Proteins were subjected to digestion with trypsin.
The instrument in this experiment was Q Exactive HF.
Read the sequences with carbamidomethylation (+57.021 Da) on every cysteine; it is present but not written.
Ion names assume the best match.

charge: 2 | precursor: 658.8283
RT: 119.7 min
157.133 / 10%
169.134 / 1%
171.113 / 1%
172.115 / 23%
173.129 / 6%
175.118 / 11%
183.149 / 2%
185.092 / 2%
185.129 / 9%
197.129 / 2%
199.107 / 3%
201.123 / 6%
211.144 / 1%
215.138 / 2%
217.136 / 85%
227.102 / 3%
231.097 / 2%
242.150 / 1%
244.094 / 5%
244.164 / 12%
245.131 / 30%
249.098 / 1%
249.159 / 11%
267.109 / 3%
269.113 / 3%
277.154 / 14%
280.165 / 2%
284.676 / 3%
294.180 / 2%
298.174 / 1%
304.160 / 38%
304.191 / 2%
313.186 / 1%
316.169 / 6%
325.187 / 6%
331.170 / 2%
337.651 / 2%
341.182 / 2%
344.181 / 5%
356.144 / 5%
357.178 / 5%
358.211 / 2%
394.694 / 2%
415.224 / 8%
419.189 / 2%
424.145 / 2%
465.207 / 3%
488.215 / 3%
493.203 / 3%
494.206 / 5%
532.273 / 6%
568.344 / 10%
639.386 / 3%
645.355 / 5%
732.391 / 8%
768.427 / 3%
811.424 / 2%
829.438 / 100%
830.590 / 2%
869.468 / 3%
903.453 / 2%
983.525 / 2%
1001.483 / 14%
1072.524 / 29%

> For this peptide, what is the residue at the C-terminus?
Arginine, i.e. R.

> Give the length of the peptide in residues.
12 residues long.

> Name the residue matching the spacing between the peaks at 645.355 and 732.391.
Delta = 87.036; match: serine (S) (residue mass 87.032).

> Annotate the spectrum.
m/z 175.118: y1 +R
m/z 304.160: y2 +E
m/z 419.189: y3 +D
m/z 532.273: y4 +L
m/z 645.355: y5 +I
m/z 732.391: y6 +S
m/z 829.438: y7 +P
m/z 415.224: y7++
m/z 1001.483: y9 +GD
m/z 1072.524: y10 +A
m/z 245.131: b2 +ML
m/z 316.169: b3 +A
m/z 488.215: b5 +GD
m/z 811.424: y7-H2O
m/z 217.136: a2
m/z 157.133: internal LA-CO
m/z 173.129: internal SI-CO
m/z 185.092: internal PS
m/z 185.129: internal LA
m/z 201.123: internal SI
m/z 242.150: internal LAG
m/z 244.094: internal AGD
m/z 280.165: internal PSI-H2O
m/z 298.174: internal PSI
m/z 357.178: internal LAGD

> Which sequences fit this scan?
#1 MLAGDPSILDER, 99%

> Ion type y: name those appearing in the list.
y1, y2, y3, y4, y5, y6, y7, y9 and y10.

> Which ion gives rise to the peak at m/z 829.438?
Assignment for m/z 829.438: y7, i.e. the last 7 residues (PSILDER), charge 1+.